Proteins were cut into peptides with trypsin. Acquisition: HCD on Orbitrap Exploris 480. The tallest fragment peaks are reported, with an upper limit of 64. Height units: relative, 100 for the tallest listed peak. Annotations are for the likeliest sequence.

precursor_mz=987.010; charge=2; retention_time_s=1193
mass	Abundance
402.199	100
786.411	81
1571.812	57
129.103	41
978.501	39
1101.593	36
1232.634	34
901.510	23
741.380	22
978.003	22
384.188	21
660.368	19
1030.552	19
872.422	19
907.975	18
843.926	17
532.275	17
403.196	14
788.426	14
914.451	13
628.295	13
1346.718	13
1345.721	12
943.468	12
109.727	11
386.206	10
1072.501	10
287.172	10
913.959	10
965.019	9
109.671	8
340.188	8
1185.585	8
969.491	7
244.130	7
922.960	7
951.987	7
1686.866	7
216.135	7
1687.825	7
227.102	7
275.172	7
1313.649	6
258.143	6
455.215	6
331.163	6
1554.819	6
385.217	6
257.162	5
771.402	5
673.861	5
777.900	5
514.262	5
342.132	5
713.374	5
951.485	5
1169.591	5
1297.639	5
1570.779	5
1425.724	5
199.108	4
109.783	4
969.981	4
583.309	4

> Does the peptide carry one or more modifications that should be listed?
No, none.

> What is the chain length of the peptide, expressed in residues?
17 residues in total.

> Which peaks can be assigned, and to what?
  275.172 y2+ +QK
  532.275 y4+ +EQ
  660.368 y5+ +K
  788.426 y6+ +Q
  901.510 y7+ +L
  1030.552 y8+ +E
  1101.593 y9+ +A
  1232.634 y10+ +M
  1345.721 y11+ +L
  1571.812 y13+ +PE
  786.411 y13++
  843.926 y14++ +D
  907.975 y15++ +K
  951.485 y16++ +S
  287.172 b3+ +ASK
  402.199 b4+ +D
  628.295 b6+ +PE
  741.380 b7+ +L
  872.422 b8+ +M
  943.468 b9+ +A
  1072.501 b10+ +E
  1185.585 b11+ +L
  1313.649 b12+ +Q
  1570.779 b14+ +KE
  913.959 b16++ +QQ
  129.103 y1-H2O+
  257.162 y2-H2O+
  258.143 y2-NH3+
  385.217 y3-H2O+
  386.206 y3-NH3+
  514.262 y4-H2O+
  771.402 y6-NH3+
  777.900 y13-NH3++
  384.188 b4-H2O+
  978.003 p-H2O++
  978.501 p-NH3++
  199.108 internal-PE-CO
  216.135 internal-SK
  227.102 internal-PE
  244.130 internal-KD
  331.163 internal-SKD
  340.188 internal-PEL
  342.132 internal-DPE
  455.215 internal-DPEL
  951.987 y16++ isotope
  1346.718 y11+ isotope

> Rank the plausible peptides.
ASKDPELMAELQKEQQK [99%]